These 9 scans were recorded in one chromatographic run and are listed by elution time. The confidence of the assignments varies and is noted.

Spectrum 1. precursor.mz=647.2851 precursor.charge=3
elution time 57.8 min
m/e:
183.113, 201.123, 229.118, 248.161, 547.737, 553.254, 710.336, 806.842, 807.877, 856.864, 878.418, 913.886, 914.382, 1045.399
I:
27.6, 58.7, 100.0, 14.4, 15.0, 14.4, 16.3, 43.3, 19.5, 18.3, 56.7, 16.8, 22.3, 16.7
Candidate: IDVSSQQHS[+79.9663]PASNSSSTK (prob. 75%); or IDVSS[+79.9663]QQHSPASNSSSTK (prob. 10%); or IDVS[+79.9663]SQQHSPASNSSSTK (prob. 5%)
The peaks do not settle the modification site.
Protein match: Pyridoxal-dependent decarboxylase domain-containing protein 1 (C14H10.3, B1Q254); Residues: 25-42
Peak identities (top candidate): a2 at 201.123, b2 at 229.118, y2 at 248.161, y7 at 710.336, y15^2 at 806.842, y9 at 878.418, y17^2 at 913.886, y17^2 13C at 914.382, y10 at 1045.399

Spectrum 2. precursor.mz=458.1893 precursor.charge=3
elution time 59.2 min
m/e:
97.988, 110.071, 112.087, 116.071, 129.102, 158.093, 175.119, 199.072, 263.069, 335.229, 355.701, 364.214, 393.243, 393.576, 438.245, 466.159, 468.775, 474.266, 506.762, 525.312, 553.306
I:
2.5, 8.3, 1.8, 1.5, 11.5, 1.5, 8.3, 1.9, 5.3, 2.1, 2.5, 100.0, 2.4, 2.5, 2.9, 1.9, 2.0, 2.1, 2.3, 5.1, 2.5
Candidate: M[+15.9949]DTS[+79.9663]DPRGIER (prob. 50%); or M[+15.9949]DT[+79.9663]SDPRGIER (prob. 40%)
The peaks do not settle the modification site.
Protein match: Anillin-like protein 1 (ani-1, Q9XTT4); Residues: 1112-1122
Peak identities (top candidate): R-17 immonium at 112.087, y1-17 at 158.093, y1 at 175.119, b2-64 at 199.072, b2 at 263.069, y6-17^2 at 355.701, y6^2 at 364.214, y4 at 474.266, y9-98^2 at 506.762, internal PRGIE at 553.306

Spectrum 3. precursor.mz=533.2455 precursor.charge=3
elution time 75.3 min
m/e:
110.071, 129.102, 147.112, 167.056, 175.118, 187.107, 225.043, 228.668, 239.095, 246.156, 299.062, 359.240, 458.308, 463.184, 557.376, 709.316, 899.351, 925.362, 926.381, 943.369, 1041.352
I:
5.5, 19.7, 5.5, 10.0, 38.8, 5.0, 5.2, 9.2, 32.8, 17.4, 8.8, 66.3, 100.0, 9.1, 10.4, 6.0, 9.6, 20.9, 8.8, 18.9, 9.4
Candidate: [+42.0106]-TNRETS[+79.9663]DDVVIAR (prob. 45%); or [+42.0106]-TNRET[+79.9663]SDDVVIAR (prob. 25%); or [+42.0106]-T[+79.9663]NRETSDDVVIAR (prob. 20%)
The peaks do not settle the modification site.
Protein match: Cytokinesis defective protein 7 (cyk-7, P34325); Residues: 16-28
Peak identities (top candidate): y1 at 175.118, y2 at 246.156, y3 at 359.240, y4 at 458.308, y5 at 557.376, b8-98 at 943.369, b8 at 1041.352

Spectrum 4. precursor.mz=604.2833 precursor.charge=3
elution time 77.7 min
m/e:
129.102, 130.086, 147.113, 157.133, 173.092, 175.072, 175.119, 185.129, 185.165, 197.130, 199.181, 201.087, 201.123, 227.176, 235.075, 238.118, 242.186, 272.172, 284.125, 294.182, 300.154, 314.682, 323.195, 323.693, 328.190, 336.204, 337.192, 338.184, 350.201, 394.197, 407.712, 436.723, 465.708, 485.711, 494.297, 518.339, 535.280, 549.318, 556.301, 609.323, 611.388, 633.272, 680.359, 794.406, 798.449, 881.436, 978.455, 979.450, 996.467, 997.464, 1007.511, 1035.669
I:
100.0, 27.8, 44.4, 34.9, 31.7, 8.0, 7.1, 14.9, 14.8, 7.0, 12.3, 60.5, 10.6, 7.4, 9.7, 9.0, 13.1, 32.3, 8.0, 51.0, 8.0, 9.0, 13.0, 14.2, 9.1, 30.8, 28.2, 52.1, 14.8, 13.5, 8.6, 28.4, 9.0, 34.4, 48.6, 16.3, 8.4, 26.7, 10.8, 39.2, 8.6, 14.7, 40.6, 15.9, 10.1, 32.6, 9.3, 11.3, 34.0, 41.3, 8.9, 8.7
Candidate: LKHTS[+79.9663]PADSNADSLFK (prob. 90%); or LKHT[+79.9663]SPADSNADSLFK (prob. 10%)
The peaks do not settle the modification site.
Protein match: REPS (RalBP1-associated Eps domain-containing protein) homolog (reps-1, Q8MYM6); Residues: 30-45; Residues whose order the peaks leave open: L1-K2, H3-A7, S13-L14
Peak identities (top candidate): y1-18 at 129.102, y1-17 at 130.086, y1 at 147.113, b2 at 242.186, internal PAD at 284.125, y2 at 294.182, b8^2 at 465.708, y4 at 494.297, b5-98 at 549.318, y5 at 609.323, y6 at 680.359, y7 at 794.406, y8 at 881.436, y9-18 at 978.455, y9-18 13C at 979.450, y9 at 996.467, y9 13C at 997.464

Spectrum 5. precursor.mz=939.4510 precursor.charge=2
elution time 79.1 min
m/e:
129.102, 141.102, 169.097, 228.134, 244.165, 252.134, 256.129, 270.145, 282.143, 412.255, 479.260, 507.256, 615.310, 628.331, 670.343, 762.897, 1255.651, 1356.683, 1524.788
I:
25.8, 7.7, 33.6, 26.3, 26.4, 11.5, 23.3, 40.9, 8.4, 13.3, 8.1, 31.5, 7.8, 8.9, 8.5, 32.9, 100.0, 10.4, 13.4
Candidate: S[+79.9663]SVPATPTESNLTTPAPK (prob. 50%); or SS[+79.9663]VPATPTESNLTTPAPK (prob. 40%)
The peaks do not settle the modification site.
Protein match: Aggrecan core protein (CELE_T23E7.2, H2KZS2); Residues: 450-467
Peak identities (top candidate): y1-18 at 129.102, internal PA-28 at 141.102, internal PA at 169.097, internal NL at 228.134, y2 at 244.165, internal PAT-18 at 252.134, b3-98 at 256.129, internal PAT at 270.145, y4 at 412.255, y12^2 at 628.331, y13-17^2 at 670.343, y15^2 at 762.897, y12 at 1255.651, y15 at 1524.788

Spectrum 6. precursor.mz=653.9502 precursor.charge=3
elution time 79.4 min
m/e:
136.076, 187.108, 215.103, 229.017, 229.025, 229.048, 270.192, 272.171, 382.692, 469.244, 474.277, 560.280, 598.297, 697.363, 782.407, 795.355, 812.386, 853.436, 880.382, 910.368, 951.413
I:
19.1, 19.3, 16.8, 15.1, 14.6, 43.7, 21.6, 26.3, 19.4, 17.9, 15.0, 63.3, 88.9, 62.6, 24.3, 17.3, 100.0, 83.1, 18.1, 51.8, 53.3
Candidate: IRPASS[+79.9663]MGAVDVES[+79.9663]QPR (prob. 55%); or IRPAS[+79.9663]SMGAVDVES[+79.9663]QPR (prob. 45%)
The peaks do not settle the modification site.
Protein match: Major facilitator superfamily (MFS) profile domain-containing protein (mct-6, O17328); Residues: 262-278
Peak identities (top candidate): internal VD-28 at 187.108, internal VD at 215.103, b2 at 270.192, y2 at 272.171, y4-98 at 469.244, y5-98 at 598.297, y6-98 at 697.363, b8-98 at 782.407, y7-98 at 812.386, b9-98 at 853.436, b8 at 880.382, y7 at 910.368, b9 at 951.413

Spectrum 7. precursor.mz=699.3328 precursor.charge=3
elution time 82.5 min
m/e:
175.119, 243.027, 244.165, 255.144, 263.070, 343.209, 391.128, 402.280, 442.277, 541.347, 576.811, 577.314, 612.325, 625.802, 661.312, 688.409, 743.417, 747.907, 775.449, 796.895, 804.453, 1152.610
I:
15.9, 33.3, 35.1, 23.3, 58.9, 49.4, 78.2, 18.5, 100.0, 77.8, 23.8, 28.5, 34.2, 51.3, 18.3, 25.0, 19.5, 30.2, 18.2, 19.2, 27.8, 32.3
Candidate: M[+15.9949]DQLGTIAPISNSNRAS[+79.9663]PK (prob. 65%); or M[+15.9949]DQLGTIAPIS[+79.9663]NSNRASPK (prob. 10%); or M[+15.9949]DQLGTIAPISNS[+79.9663]NRASPK (prob. 10%)
The peaks do not settle the modification site.
Protein match: K Homology domain-containing protein (imph-1, K8FE02); Residues: 826-844
Peak identities (top candidate): y2 at 244.165, b2 at 263.070, b3 at 391.128, y11-98^2 at 576.811, y11-98^2 13C at 577.314, y12-98^2 at 612.325, y11^2 at 625.802, y12^2 at 661.312, y15-98^2 at 747.907, y15^2 at 796.895, y16-98^2 at 804.453, y11-98 at 1152.610

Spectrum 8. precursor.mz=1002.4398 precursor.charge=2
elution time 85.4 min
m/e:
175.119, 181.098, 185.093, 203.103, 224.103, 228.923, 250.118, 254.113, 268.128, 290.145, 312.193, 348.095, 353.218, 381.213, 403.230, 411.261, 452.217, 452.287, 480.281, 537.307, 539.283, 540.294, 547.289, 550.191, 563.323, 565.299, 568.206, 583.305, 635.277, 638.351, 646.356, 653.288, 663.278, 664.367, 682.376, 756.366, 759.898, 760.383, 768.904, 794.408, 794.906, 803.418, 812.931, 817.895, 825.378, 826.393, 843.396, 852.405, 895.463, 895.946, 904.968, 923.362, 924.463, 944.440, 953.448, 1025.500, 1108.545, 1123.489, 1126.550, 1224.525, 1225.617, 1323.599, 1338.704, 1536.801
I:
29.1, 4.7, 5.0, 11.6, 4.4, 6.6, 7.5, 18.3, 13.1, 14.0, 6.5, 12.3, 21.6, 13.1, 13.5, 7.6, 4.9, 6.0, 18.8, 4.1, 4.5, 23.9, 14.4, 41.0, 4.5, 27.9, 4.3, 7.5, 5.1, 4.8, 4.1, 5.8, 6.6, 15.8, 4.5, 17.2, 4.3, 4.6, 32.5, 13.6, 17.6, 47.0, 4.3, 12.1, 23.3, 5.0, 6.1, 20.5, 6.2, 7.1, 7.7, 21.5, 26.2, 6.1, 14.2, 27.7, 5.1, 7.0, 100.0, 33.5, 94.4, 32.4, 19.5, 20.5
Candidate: TTS[+79.9663]PTIVTTVS[+79.9663]SEHLDR (prob. 95%)
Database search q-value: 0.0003; Protein match: AO13 ankyrin (unc-44, Q17343); Residues: 5489-5505; Residues whose order the peaks leave open: P4-T5, T9-V10, S12-E13
Peak identities: y1 at 175.119, b2-18 at 185.093, b2 at 203.103, y2 at 290.145, internal PTI at 312.193, y3 at 403.230, internal PTIV at 411.261, y4 at 540.294, b5-18 at 550.191, b5 at 568.206, b6-98 at 583.305, b6-18 at 663.278, b7-98 at 682.376, y6 at 756.366, y14-98^2 at 768.904, y14^2 at 817.895, y7-98 at 825.378, y15-98^2 at 852.405, y7 at 923.362, y8-98 at 924.463, precursor-98^2 at 953.448, y9-98 at 1025.500, y9 at 1123.489, y10-98 at 1126.550, y10 at 1224.525, y11-98 at 1225.617, y11 at 1323.599, y12-98 at 1338.704, y14-98 at 1536.801

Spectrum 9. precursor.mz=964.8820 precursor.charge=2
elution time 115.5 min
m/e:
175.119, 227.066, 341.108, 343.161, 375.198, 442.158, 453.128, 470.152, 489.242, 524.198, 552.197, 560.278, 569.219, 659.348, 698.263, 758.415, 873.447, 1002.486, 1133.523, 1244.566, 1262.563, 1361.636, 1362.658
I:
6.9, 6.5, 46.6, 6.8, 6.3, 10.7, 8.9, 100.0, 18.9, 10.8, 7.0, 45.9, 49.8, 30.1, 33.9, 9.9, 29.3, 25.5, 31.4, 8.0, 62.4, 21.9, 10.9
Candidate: [+42.0106]-S[+79.9663]DNEVEMEDVVANAER (prob. 99%)
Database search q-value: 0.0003; Protein match: RNA-binding protein rnp-4 (rnp-4, Q21832); Residues: 2-17; Residues whose order the peaks leave open: S1-E4, A14-E15
Peak identities: y1 at 175.119, b2-98 at 227.066, b3-98 at 341.108, internal NEV at 343.161, y3 at 375.198, b4-98 at 470.152, y4 at 489.242, y5 at 560.278, b5-98 at 569.219, y6 at 659.348, b6-98 at 698.263, y7 at 758.415, y8 at 873.447, y9 at 1002.486, y10 at 1133.523, y11-18 at 1244.566, y11 at 1262.563, y12 at 1361.636

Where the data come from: The sample derives from Caenorhabditis elegans. Protein cleavage by trypsin. Instrument: Q Exactive HF (fragmentation by HCD).